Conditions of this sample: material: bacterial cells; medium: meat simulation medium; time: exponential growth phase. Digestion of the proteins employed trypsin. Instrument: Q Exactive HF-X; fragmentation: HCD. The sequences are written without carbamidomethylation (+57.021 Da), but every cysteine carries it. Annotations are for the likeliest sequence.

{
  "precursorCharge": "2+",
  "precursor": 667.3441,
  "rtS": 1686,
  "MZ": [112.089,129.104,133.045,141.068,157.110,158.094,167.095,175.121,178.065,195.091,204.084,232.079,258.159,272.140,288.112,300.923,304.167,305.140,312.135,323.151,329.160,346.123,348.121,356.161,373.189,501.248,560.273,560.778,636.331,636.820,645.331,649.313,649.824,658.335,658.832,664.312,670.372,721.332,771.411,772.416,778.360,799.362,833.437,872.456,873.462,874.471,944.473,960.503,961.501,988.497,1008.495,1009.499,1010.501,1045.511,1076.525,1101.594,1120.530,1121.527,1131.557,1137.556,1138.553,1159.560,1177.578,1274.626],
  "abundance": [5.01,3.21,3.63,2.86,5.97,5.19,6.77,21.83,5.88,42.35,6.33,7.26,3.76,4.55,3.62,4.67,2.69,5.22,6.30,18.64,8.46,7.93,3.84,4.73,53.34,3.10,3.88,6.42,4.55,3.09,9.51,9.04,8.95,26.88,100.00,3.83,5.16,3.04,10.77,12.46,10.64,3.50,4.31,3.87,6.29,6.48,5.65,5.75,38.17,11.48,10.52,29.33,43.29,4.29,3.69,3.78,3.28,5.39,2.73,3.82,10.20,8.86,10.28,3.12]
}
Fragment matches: 175.12 y1, 670.37 y7, 833.44 y8, 961.50 y9, 1076.53 y10, 1177.58 y11, 258.16 b2, 373.19 b3, 501.25 b4, 664.31 b5, 721.33 b6, 778.36 b7, 988.50 b9, 1045.51 b10, 1159.56 b11, 157.11 y1-H2O, 158.09 y1-NH3, 272.14 y2-NH3, 329.16 y3-NH3, 944.47 y9-NH3, 356.16 b3-NH3, 960.50 a9, 658.34 precursor-H2O^2, 658.83 precursor-NH3^2, 112.09 imm. R-NH3
Possible sequences:
1. RTDQYGGPIGNR (99%)
Calculated monoisotopic mass: 1332.6535 Da | Mass error: +15.1 ppm | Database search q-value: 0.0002 | Residues the ladder does not order: P8-I9